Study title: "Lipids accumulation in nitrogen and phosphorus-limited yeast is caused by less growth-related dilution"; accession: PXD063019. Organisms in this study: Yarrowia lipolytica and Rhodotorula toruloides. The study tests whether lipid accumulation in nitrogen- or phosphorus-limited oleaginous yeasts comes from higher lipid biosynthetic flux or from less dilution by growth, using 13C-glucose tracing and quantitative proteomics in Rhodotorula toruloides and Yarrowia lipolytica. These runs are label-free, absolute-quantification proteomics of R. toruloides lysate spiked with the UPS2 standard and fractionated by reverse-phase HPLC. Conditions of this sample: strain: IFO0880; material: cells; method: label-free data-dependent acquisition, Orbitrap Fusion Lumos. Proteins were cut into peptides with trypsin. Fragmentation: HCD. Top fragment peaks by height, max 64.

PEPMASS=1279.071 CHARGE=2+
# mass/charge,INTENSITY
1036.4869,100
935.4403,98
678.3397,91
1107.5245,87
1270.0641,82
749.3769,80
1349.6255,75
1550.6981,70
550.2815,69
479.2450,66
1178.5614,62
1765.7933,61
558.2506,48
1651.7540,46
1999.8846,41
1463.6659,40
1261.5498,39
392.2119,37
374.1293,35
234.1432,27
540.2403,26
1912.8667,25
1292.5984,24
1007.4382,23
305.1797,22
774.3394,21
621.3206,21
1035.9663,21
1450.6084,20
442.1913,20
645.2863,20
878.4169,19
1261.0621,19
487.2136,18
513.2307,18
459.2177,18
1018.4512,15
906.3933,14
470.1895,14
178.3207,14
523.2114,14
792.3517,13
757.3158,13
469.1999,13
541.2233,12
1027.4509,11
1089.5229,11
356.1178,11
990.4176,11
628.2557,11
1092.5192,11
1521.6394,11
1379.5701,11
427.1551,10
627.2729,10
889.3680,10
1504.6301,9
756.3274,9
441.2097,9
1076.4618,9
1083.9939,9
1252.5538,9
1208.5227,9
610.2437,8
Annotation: 234.1432 = y2 +SK | 305.1797 = y3 +A | 392.2119 = y4 +S | 479.2450 = y5 +S | 550.2815 = y6 +A | 621.3206 = y7 +A | 678.3397 = y8 +G | 749.3769 = y9 +A | 878.4169 = y10 +E | 935.4403 = y11 +G | 1036.4869 = y12 +T | 1107.5245 = y13 +A | 1178.5614 = y14 +A | 1292.5984 = y15 +N | 1349.6255 = y16 +G | 1463.6659 = y17 +N | 1550.6981 = y18 +S | 1651.7540 = y19 +T | 1765.7933 = y20 +N | 1912.8667 = y21 +F | 1999.8846 = y22 +S | 1035.9663 = y23++ +A | 1092.5192 = y24++ +L | 374.1293 = b4 | 487.2136 = b5 +L | 558.2506 = b6 +A | 645.2863 = b7 +S | 792.3517 = b8 +F | 906.3933 = b9 +N | 1007.4382 = b10 +T | 1208.5227 = b12 +SN | 1379.5701 = b14 +GN | 1450.6084 = b15 +A | 1521.6394 = b16 +A | 1089.5229 = y13-H2O | 1027.4509 = y23-NH3++ | 1083.9939 = y24-NH3++ | 356.1178 = b4-H2O | 469.1999 = b5-H2O | 470.1895 = b5-NH3 | 540.2403 = b6-H2O | 541.2233 = b6-NH3 | 627.2729 = b7-H2O | 628.2557 = b7-NH3 | 774.3394 = b8-H2O | 889.3680 = b9-NH3 | 990.4176 = b10-NH3 | 1076.4618 = b11-H2O | 1504.6301 = b16-NH3 | 459.2177 = a5 | 1270.0641 = p-H2O++
Possible peptides:
1) SGNDLASFNTSNGNAATGEAGAASSASK, probability 99%
PTMs: none | Elemental formula: C101H161N33O45 | Matched intensity: 90% | From protein: FGENESH: predicted gene_6.231 protein (FGENESH: predicted gene_6.231, A0A0K3CET5) | Order not fixed by the main ion series: S1-D4, S27-K28